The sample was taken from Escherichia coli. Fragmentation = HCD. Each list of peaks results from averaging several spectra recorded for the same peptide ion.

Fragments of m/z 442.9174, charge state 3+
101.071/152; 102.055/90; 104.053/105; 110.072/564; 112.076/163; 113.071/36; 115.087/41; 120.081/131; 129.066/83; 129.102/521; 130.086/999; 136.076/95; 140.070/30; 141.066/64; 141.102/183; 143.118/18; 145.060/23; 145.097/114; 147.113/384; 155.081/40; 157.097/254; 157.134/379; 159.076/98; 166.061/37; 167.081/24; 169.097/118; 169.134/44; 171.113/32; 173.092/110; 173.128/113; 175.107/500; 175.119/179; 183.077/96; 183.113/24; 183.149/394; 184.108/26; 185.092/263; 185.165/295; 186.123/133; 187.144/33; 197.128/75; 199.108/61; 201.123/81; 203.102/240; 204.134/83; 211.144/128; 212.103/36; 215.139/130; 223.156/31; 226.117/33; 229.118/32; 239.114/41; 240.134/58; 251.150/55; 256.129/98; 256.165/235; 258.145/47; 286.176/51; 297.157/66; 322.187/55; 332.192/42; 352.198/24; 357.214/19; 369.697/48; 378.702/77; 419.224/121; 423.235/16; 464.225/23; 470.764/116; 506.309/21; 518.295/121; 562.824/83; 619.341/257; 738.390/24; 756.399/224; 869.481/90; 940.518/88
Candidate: TTALALHTVSGQK
Confidence: confident
Calculated mass: 1325.7303 Da; Cleavages seen: 9 of 12; Protein: Uroporphyrinogen-III synthase (hemD, P09126); Residues: 90-102; Species: Escherichia coli; Residues whose order the peaks leave open: A3-L4, G11-Q12
Fragment matches: 147.113 y1, 332.192 y3, 419.224 y4, 518.295 y5, 619.341 y6, 756.399 y7, 378.702 y7^2+, 869.481 y8, 940.518 y9, 470.764 y9^2+, 562.824 y11^2+, 203.102 b2, 129.102 y1-H2O, 130.086 y1-NH3, 258.145 y2-NH3, 738.390 y7-H2O, 369.697 y7-H2O^2+, 185.092 b2-H2O, 256.129 b3-H2O, 175.107 a2, 145.060 internal SG, 145.097 internal TA-CO, 155.081 internal TA-H2O, 173.092 internal TA, 173.128 internal TV-CO, 183.113 internal TV-H2O, 201.123 internal TV, 223.156 internal LH-CO, 239.114 internal HT, 251.150 internal LH, 256.165 internal ALA, 286.176 internal TAL, 322.187 internal ALH, 352.198 internal LHT, 357.214 internal TALA, 423.235 internal ALHT, 101.071 Imm-Q, 110.072 Imm-H